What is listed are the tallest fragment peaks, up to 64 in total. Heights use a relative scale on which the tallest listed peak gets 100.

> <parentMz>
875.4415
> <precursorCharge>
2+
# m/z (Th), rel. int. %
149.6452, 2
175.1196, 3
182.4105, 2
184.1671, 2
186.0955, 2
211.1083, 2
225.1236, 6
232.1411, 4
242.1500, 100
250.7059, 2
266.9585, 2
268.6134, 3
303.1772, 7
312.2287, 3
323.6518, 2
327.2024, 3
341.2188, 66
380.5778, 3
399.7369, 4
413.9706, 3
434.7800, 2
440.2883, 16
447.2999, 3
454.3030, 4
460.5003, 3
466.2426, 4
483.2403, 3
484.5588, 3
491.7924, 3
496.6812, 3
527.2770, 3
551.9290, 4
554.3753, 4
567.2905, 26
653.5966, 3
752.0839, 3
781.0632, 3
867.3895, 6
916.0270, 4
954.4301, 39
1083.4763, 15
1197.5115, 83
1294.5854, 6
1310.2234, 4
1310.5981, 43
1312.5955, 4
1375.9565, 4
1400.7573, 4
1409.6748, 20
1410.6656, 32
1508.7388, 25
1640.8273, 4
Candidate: LQVVLNESNADTYAGR
P(correct): 99%
Could also be: nothing close
Mods: none
Elemental formula: C74H120N22O27
Calculated mass: 1748.8693 Da
Intensity explained: 78%
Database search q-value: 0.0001
From protein: Structural maintenance of chromosomes flexible hinge domain-containing protein 1 (Smchd1, Q6P5D8)
Location: 792-807
Order not shown by the fragments: L1-Q2, N9-D11
Peaks accounted for: y1 +R = 175.1196 | y2 +G = 232.1411 | y3 +A = 303.1772 | y4 +Y = 466.2426 | y5 +T = 567.2905 | y8 +NAD = 867.3895 | y9 +S = 954.4301 | y10 +E = 1083.4763 | y11 +N = 1197.5115 | y12 +L = 1310.5981 | y13 +V = 1409.6748 | y14 +V = 1508.7388 | b2 +LQ = 242.1500 | b3 +V = 341.2188 | b4 +V = 440.2883 | b2-NH3 = 225.1236 | internal VVL = 312.2287 | internal QVV = 327.2024

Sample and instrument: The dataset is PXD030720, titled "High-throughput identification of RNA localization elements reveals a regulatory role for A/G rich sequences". Taxon: Mus musculus. Recorded for this sample: material: RNA pull-down eluate from differentiated neuronal cell lysate; extract: desthiobiotinylated RNA affinity purification. Digestion was done with trypsin. Instrument of acquisition: Q Exactive HF. Multiply charged fragments may be listed at their singly charged m/z, since the data were charge-deconvoluted.